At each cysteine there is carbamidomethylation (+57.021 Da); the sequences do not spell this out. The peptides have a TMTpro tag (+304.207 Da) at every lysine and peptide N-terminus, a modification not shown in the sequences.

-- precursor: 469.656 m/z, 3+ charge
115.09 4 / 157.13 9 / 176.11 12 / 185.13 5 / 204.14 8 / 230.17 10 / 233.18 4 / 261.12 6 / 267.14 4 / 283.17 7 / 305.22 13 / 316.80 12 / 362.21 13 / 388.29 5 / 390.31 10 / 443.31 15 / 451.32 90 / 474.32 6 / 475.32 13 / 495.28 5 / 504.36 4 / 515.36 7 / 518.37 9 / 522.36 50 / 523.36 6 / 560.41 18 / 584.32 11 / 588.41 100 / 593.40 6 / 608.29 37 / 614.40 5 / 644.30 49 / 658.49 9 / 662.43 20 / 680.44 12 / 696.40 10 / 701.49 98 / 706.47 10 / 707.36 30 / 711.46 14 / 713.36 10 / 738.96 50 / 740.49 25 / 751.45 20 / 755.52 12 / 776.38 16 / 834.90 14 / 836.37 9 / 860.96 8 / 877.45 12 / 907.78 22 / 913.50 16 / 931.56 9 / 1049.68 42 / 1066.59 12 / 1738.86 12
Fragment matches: 451.32 y1 +K | 522.36 y2 +A | 593.40 y3 +A | 706.47 y4 +L | 475.32 b2 +IG | 588.41 b3 +L | 701.49 b4 +L | 390.31 a1 | 560.41 a3
Candidate sequences:
1. IGLLLAAK [0.99]
Formula: C54[13C]14H121N11[15N]4O15; Theoretical neutral mass: 1405.9518 Da; Explained intensity: 38%; Bonds covered: 6 of 7; Protein: Metalloendopeptidase OMA1, mitochondrial (OMA1, Q96E52); Location: 398-405; Precursor neutral mass: 1405.946 Da; Order not fixed by the main ion series: I1-G2

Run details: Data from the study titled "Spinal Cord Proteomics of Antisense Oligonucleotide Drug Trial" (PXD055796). Source organism: Homo sapiens. Recorded for this sample: run type: fraction series; material: spinal cord tissue; extract: high-pH reversed-phase peptide fraction; fraction: 58. Digestion protease: trypsin. MS instrument: Orbitrap Astral | fragmentation: HCD.